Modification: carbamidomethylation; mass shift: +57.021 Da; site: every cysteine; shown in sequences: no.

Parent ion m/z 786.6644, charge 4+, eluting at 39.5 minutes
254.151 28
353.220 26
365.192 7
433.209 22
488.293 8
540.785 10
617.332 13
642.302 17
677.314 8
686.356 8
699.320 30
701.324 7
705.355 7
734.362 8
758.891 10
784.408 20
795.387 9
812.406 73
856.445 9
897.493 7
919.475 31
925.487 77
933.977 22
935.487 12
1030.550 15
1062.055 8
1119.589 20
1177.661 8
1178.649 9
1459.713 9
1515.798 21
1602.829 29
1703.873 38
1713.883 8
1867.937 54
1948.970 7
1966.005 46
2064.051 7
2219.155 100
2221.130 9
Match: AGHVNYGIIPGVVYTSPEVATVGKTEDELK
Confidence: 90%
Next best: none
Modifications: none
Formula: C141H223N35O46
Theoretical neutral mass: 3142.6186 Da
Cleavages seen: 13 of 29
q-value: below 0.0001
Neutral mass: 3142.628 Da
Order not fixed by the main ion series: A1-V4, N5-Y6, P10-V12, P17-A20, T21-V22, G23-K24, T25-K30
Matched peaks:
254.151 28 internal-PGV
353.220 26 internal-PGVV
365.192 7 b4
433.209 22 ?
488.293 8 ?
540.785 10 ?
617.332 13 internal-PGVVYT
642.302 17 b6
677.314 8 ?
686.356 8 ?
699.320 30 b7
701.324 7 ?
705.355 7 ?
734.362 8 y6
758.891 10 ?
784.408 20 a8
795.387 9 b8-NH3
812.406 73 b8
856.445 9 ?
897.493 7 a9
919.475 31 y8
925.487 77 b9
933.977 22 y17 2+
935.487 12 ?
1030.550 15 ?
1062.055 8 ?
1119.589 20 y10
1177.661 8 ?
1178.649 9 b12
1459.713 9 ?
1515.798 21 y14
1602.829 29 y15
1703.873 38 y16
1713.883 8 ?
1867.937 54 ?
1948.970 7 y18-NH3
1966.005 46 y18
2064.051 7 ?
2219.155 100 y21
2221.130 9 ?

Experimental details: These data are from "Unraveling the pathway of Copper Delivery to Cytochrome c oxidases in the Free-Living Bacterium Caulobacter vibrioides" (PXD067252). Organism of origin: Caulobacter vibrioides NA1000. Experimental condition: strain: NA1000; material: whole cells. Digestion protease: trypsin. MS instrument: timsTOF Pro.